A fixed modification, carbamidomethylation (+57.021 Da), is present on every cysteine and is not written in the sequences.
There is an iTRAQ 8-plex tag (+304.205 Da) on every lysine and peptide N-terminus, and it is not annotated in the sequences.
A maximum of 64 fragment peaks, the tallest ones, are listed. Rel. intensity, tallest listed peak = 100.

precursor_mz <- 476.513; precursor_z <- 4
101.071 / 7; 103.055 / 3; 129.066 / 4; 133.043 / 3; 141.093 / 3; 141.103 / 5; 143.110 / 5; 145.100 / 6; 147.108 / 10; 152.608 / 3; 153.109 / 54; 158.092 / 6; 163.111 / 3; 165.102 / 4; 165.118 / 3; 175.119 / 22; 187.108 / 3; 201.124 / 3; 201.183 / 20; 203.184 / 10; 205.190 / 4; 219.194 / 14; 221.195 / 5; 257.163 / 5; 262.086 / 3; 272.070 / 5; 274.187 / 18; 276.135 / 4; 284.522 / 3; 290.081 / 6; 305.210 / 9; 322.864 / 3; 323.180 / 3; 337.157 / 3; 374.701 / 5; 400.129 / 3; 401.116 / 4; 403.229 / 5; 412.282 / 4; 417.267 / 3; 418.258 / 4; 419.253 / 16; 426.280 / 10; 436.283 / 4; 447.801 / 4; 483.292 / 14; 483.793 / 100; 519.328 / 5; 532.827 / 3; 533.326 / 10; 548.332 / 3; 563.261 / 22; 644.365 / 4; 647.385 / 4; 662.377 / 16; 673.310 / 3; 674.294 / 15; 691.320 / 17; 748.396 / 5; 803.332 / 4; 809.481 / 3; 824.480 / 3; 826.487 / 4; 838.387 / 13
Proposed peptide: NKDVFQCEVR
Confidence: 99%
Runners-up: -
Chemical formula: C68[13C]14H135N23[15N]2O24S
Calculated monoisotopic mass: 1902.0243 Da
Matched intensity: 57%
Cleavages seen: 9 of 9
Neutral mass: 1902.023 Da
Marked peaks:
101.071: imm(Q)
133.043: imm(C(cam))
158.092: y1-NH3
175.119: y1
257.163: y2-NH3
262.086: internal-CE-CO
272.070: internal-CE-H2O
274.187: y2
276.135: internal-FQ
290.081: internal-CE
305.210: cleaved tag
337.157: y5-H2O++
403.229: y3
419.253: b1
426.280: b2++
483.793: b3++
533.326: b4++
548.332: internal-KD
563.261: y4
662.377: b6-NH3++
673.310: y5-H2O
674.294: y5-NH3
691.320: y5
838.387: y6

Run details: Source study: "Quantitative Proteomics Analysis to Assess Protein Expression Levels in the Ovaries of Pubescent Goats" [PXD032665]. Biological source: Capra hircus. Sample conditions: strain: Anhui white goat; material: ovary; itraq mix: prepubertal and pubertal ovaries. Digestion enzyme: trypsin. Analysis was carried out on Q Exactive HF.